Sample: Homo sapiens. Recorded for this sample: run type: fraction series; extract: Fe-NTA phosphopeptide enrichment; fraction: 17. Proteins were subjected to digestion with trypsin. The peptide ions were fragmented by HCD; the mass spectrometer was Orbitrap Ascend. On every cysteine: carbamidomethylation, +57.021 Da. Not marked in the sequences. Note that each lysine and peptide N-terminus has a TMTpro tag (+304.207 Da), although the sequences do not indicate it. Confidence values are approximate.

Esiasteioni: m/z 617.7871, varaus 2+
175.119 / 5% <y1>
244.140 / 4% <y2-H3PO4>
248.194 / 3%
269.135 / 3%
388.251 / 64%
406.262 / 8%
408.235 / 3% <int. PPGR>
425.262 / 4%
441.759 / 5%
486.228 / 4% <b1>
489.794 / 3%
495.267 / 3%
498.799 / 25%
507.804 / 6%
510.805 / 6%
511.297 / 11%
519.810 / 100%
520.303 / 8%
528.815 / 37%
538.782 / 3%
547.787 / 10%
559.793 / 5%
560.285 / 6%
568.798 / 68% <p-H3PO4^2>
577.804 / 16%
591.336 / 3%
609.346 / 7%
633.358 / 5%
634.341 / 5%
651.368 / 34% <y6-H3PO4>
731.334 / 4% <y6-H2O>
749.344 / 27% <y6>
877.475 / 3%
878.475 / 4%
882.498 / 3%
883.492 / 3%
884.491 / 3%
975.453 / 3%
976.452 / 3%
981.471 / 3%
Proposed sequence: T(ph)PPGRS(ph)R
ID confidence: almost certain, 99%
Mods: phosphorylation on T1 and phosphorylation on S6 | Calculated mass: 1233.5593 Da | Share of listed intensity explained: 29% | Protein match: Peptidyl-prolyl cis-trans isomerase G (PPIG, Q13427) | Protein positions: 611-617 | Protein's organism: Homo sapiens | Residues the ladder does not order: P2-S6